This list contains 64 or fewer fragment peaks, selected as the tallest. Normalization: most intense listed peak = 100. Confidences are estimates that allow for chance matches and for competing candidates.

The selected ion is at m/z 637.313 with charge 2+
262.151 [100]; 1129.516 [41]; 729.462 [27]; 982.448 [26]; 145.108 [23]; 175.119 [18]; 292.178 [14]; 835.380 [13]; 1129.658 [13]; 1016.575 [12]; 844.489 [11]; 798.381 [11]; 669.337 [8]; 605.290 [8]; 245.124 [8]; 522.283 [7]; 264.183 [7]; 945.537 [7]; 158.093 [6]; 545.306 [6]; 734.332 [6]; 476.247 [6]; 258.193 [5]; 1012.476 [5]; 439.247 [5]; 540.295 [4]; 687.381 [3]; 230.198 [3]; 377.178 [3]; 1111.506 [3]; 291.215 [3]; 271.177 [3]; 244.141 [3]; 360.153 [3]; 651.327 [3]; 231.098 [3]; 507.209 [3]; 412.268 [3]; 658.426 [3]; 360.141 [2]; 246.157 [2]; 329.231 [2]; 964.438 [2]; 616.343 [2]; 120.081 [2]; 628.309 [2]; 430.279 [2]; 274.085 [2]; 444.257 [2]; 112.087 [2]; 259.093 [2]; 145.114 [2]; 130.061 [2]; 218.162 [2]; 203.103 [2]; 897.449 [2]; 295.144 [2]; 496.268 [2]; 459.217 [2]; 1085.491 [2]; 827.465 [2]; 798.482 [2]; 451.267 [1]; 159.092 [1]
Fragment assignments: 175.119 (y1), 262.151 (y2), 377.178 (y3), 476.247 (y4), 605.290 (y5), 734.332 (y6), 835.380 (y7), 982.448 (y8), 292.178 (b1), 439.247 (b2), 540.295 (b3), 669.337 (b4), 798.381 (b5), 897.449 (b6), 1012.476 (b7), 158.093 (y1-NH3), 244.141 (y2-H2O), 245.124 (y2-NH3), 360.153 (y3-NH3), 459.217 (y4-NH3), 964.438 (y8-H2O), 522.283 (b3-H2O), 651.327 (b4-H2O), 264.183 (a1), 628.309 (p-H2O++), 203.103 (int. TE-CO), 231.098 (int. TE), 259.093 (int. EE), 360.141 (int. TEE), 507.209 (int. FTEE), 112.087 (Imm-R-NH3), 120.081 (Imm-F), 145.108 (whole tag)
Leading candidate: (+144.10)-FFTEEVDSR
Estimated confidence: confident
Elemental formula: C54[13C]3H84N13[15N]O19; Calculated mass: 1272.6108 Da; Order taken from the database: none

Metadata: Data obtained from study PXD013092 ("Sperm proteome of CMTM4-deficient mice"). The sample originates from Mus musculus. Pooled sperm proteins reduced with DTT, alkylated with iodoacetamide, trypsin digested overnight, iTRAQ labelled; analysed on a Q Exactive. Recorded for this sample: material: sperm; itraq mix: Cmtm4 knockout and wild type. Enzymatic digestion was performed using trypsin. The peptides were measured on Q Exactive.